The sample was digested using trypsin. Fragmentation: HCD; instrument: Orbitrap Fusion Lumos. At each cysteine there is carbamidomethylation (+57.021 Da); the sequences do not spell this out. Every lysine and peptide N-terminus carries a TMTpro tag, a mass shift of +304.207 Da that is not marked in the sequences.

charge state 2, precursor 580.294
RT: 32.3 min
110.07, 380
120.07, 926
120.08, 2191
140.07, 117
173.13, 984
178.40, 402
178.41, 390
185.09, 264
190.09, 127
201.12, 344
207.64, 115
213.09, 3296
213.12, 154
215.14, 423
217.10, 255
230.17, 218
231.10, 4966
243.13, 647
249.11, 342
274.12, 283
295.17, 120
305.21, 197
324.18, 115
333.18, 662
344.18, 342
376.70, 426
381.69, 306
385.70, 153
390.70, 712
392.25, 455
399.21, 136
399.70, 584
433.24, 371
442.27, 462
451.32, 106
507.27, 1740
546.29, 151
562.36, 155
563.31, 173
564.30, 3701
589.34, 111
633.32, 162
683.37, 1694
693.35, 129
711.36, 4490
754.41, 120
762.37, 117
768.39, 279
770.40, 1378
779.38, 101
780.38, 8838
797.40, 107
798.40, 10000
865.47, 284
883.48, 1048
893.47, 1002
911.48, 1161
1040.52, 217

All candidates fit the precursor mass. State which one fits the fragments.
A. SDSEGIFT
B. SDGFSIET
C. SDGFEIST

Option B: SDGFSIET.

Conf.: firm, 99%
Fragment ions:
120.07: y1
120.08: imm. F
173.13: internal SI-CO
201.12: internal SI
215.14: internal IE-CO
231.10: y2-H2O
243.13: internal IE
249.11: y2
305.21: whole tag
344.18: y3-H2O
392.25: b1
507.27: b2
546.29: b3-H2O
564.30: b3
683.37: a4
693.35: b4-H2O
711.36: b4
770.40: a5
780.38: b5-H2O
798.40: b5
883.48: a6
893.47: b6-H2O
911.48: b6
1040.52: b7